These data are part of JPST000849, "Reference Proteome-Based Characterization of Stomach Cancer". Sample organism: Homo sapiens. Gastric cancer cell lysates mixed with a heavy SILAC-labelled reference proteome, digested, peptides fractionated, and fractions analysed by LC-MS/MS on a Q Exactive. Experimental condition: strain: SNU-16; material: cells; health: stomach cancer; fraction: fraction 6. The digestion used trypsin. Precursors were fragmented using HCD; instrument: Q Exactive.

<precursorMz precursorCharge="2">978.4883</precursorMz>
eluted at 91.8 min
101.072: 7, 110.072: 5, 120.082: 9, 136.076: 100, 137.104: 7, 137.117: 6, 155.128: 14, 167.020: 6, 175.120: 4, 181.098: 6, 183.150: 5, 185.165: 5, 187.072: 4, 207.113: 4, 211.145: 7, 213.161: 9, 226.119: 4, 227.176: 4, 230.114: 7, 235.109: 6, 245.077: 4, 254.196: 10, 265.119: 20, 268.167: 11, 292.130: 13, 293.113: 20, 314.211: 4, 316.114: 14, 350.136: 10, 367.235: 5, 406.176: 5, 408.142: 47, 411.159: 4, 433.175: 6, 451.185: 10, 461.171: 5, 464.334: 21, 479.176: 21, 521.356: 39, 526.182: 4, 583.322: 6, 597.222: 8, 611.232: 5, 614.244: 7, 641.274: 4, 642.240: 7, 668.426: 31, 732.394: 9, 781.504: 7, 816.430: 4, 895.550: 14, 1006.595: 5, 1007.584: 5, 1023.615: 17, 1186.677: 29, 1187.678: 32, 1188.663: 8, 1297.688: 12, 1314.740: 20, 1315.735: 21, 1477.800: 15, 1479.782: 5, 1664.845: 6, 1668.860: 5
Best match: YEDAYQYQNIFGPLVK[+8.0142] [99%]
PTMs: a heavy SILAC label on K16 | Calculated mass: 1954.9556 Da | Precursor mass error: +3.3 ppm | Protein: Regulator of nonsense transcripts 1 (UPF1, Q92900) | Protein positions: 296-311 | Species: Homo sapiens
Assignments:
101.072: 7 "imm. Q", 110.072: 5 "?", 120.082: 9 "imm. F", 136.076: 100 "imm. Y", 137.104: 7 "?", 137.117: 6 "y(1)-H2O", 155.128: 14 "y(1)", 167.020: 6 "?", 175.120: 4 "?", 181.098: 6 "?", 183.150: 5 "int(PL-CO)", 185.165: 5 "int(LV-CO)", 187.072: 4 "int(DA)", 207.113: 4 "int(AY-CO)", 211.145: 7 "int(PL)", 213.161: 9 "int(LV)", 226.119: 4 "?", 227.176: 4 "?", 230.114: 7 "?", 235.109: 6 "int(AY)", 245.077: 4 "int(ED)", 254.196: 10 "y(2)", 265.119: 20 "a(2)", 268.167: 11 "int(GPL)", 292.130: 13 "int(YQ)", 293.113: 20 "b(2)", 314.211: 4 "?", 316.114: 14 "int(EDA)", 350.136: 10 "int(DAY)", 367.235: 5 "int(GPLV)", 406.176: 5 "int(YQN)", 408.142: 47 "b(3)", 411.159: 4 "?", 433.175: 6 "?", 451.185: 10 "a(4)", 461.171: 5 "b(4)-H2O", 464.334: 21 "y(4)", 479.176: 21 "b(4)", 521.356: 39 "y(5)", 526.182: 4 "?", 583.322: 6 "?", 597.222: 8 "?", 611.232: 5 "?", 614.244: 7 "a(5)", 641.274: 4 "?", 642.240: 7 "b(5)", 668.426: 31 "y(6)", 732.394: 9 "?", 781.504: 7 "y(7)", 816.430: 4 "?", 895.550: 14 "y(8)", 1006.595: 5 "y(9)-NH3", 1007.584: 5 "?", 1023.615: 17 "y(9)", 1186.677: 29 "y(10)", 1187.678: 32 "y(10) isotope", 1188.663: 8 "?", 1297.688: 12 "?", 1314.740: 20 "y(11)", 1315.735: 21 "y(11) isotope", 1477.800: 15 "y(12)", 1479.782: 5 "?", 1664.845: 6 "?", 1668.860: 5 "?"